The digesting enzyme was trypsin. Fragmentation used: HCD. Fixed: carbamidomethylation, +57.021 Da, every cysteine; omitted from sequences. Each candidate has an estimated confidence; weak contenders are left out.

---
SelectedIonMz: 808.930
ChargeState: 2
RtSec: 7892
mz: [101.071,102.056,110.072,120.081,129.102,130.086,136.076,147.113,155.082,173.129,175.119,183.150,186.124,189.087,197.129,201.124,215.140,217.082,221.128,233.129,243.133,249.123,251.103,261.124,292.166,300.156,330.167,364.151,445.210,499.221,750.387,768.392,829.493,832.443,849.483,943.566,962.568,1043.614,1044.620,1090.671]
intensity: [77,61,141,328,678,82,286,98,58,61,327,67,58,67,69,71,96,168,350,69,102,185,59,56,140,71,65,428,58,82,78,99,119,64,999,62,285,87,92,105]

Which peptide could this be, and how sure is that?
TFDYKIPYTTVLR (fairly high, 90%)

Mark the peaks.
849.48: y(7)+
364.15: b(3)+
221.13: a(2)+
120.08: F immonium
175.12: y(1)+
136.08: Y immonium
962.57: y(8)+
249.12: b(2)+
292.17: internal-YK
1090.67: y(9)+
768.39: b(6)+
750.39: b(6)-H2O+
201.12: internal-TV
233.13: internal-PY-CO
173.13: internal-TV-CO
261.12: internal-PY

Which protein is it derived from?
FACT complex subunit SSRP1 (SSRP1, Q08945), residues 229 to 241.